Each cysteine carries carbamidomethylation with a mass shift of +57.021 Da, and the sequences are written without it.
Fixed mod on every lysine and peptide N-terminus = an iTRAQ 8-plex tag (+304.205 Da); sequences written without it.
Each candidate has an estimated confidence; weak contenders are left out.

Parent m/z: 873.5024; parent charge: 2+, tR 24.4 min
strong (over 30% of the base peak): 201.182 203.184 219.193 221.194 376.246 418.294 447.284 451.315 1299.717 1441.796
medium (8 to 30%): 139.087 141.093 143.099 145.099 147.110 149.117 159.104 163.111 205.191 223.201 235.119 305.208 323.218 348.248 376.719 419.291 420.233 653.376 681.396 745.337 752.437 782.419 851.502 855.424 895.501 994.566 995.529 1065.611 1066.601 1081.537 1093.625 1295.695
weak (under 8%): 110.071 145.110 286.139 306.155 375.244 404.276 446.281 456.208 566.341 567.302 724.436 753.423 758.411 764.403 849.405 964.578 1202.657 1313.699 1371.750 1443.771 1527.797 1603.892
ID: AAPHAVLESDK, high
PTMs: only the fixed ones
Elemental formula: C63[13C]14H128N20[15N]2O23
Precursor error: -1.8 ppm
Share of listed intensity explained: 50%
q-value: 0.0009
Protein: Peptidase M60 domain-containing protein (C7M84_018882, A0A423SG64)
Species: Penaeus vannamei
Residues the ladder does not order: none
Fragment ions:
376.25  b1+
447.28  b2+
451.32  y1+
1299.72  y9+
305.21  cleaved tag
653.38  y3+
681.40  b4+
752.44  b5+
895.50  y5+
419.29  a2+
851.50  b6+
1295.70  b10+
782.42  y4+
1065.61  y7+
994.57  y6+
235.12  internal PH
348.25  a1+
376.72  b5++
1093.63  b8+
964.58  b7+
110.07  immonium H
764.40  y4-H2O+
1202.66  y8+
724.44  a5+
566.34  y2+
306.16  internal APH

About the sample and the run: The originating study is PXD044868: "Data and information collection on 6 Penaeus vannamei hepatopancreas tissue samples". Organism(s): Penaeus vannamei. Sample conditions: material: hepatopancreas; treatment: white spot syndrome virus infection; time: 12 h post infection. Digestion protease: trypsin. Run on Q Exactive HF.